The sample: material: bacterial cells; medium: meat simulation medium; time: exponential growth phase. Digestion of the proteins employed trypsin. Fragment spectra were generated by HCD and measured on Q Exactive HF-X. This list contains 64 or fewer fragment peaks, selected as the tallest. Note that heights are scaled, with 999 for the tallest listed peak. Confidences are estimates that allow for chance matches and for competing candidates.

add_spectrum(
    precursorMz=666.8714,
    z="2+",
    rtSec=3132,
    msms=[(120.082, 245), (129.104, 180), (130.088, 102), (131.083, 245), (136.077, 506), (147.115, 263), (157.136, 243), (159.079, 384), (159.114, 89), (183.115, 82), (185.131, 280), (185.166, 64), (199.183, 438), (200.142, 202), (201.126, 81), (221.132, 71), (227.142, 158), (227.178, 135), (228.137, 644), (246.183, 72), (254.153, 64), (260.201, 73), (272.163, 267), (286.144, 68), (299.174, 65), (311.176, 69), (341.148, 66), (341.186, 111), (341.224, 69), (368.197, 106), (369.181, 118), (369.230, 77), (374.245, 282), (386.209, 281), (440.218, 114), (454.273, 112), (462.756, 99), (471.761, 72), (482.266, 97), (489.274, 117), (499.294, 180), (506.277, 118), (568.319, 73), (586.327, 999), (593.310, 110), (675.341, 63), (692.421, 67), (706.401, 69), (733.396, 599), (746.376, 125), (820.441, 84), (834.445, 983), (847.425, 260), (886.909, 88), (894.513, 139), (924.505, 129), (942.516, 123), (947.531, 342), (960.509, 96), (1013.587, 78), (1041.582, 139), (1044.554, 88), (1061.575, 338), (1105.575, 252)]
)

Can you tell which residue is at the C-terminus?
K = lysine.

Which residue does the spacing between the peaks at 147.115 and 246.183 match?
With a residue mass of 99.068, valine (V) matches the gap of 99.068.

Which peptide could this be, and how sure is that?
SALNLTFPDGAVK [99%]

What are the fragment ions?
Imm-F 120.082
y1-H2O 129.104
y1-NH3 130.088
a2 131.083
y1 147.115
internal AL-CO 157.136
b2 159.079
internal AL 185.131
internal LN-CO 200.142
internal LN 228.137
y2 246.183
b3-H2O 254.153
b3 272.163
internal ALN 299.174
internal PDGA 341.148
internal LNL 341.224
b4-H2O 368.197
b4-NH3 369.181
y4 374.245
b4 386.209
internal PDGAV 440.218
b5-NH3 482.266
y5 489.274
b5 499.294
y6-H2O 568.319
y6 586.327
y7 733.396
y8 834.445
y9 947.531
y10-NH3 1044.554
y10 1061.575
Looks chimeric with: ILGDLNINQGFK (2+), giving b2 227.178, y5 593.310, y6 706.401, y7 820.441, y10 1105.575